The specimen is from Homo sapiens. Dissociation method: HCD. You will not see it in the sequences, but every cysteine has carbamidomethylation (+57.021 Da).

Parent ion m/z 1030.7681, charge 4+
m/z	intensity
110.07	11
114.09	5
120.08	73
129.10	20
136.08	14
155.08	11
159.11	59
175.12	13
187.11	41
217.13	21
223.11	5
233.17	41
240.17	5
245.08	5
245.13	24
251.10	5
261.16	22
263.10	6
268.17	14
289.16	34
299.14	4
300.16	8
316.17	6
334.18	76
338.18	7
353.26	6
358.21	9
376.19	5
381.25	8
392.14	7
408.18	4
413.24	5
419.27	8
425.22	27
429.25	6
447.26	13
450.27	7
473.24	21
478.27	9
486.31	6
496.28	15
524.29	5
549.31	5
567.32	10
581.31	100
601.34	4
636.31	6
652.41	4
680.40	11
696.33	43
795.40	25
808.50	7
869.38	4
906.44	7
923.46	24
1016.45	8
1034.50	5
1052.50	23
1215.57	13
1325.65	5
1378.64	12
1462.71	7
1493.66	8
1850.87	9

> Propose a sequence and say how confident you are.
{"SVFIFDEMDKLHPGIIDAIKPFLDYYEQVDGVSYR": 0.99}

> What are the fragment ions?
| m/z | ion |
|---|---|
| 110.07 | immonium H |
| 120.08 | immonium F |
| 136.08 | immonium Y |
| 155.08 | int(PG) |
| 159.11 | a2 |
| 175.12 | y1 |
| 187.11 | b2 |
| 217.13 | int(PF-CO) |
| 223.11 | int(SY-CO) |
| 233.17 | int(FI-CO) |
| 245.08 | int(DE) |
| 245.13 | int(PF) |
| 251.10 | int(SY) |
| 261.16 | int(FI) |
| 263.10 | int(FD) |
| 268.17 | int(PGI) |
| 300.16 | int(IDA) |
| 316.17 | b3-H2O |
| 334.18 | b3 |
| 338.18 | y2 |
| 358.21 | int(PFL) |
| 376.19 | int(IFD) |
| 381.25 | int(PGII) |
| 392.14 | int(FDE) |
| 408.18 | y3-NH3 |
| 413.24 | int(IIDA) |
| 419.27 | a4 |
| 425.22 | y3 |
| 429.25 | b4-H2O |
| 447.26 | b4 |
| 473.24 | int(PFLD) |
| 486.31 | int(IKPF) |
| 496.28 | int(PGIID) |
| 524.29 | y4 |
| 567.32 | int(PGIIDA) |
| 581.31 | y5 |
| 636.31 | int(PFLDY) |
| 696.33 | y6 |
| 795.40 | y7 |
| 906.44 | y8-NH3 |
| 923.46 | y8 |
| 1034.50 | y9-H2O |
| 1052.50 | y9 |
| 1215.57 | y10 |
| 1325.65 | b11 |
| 1378.64 | y11 |
| 1462.71 | b12 |
| 1493.66 | y12 |
| 1850.87 | y15 |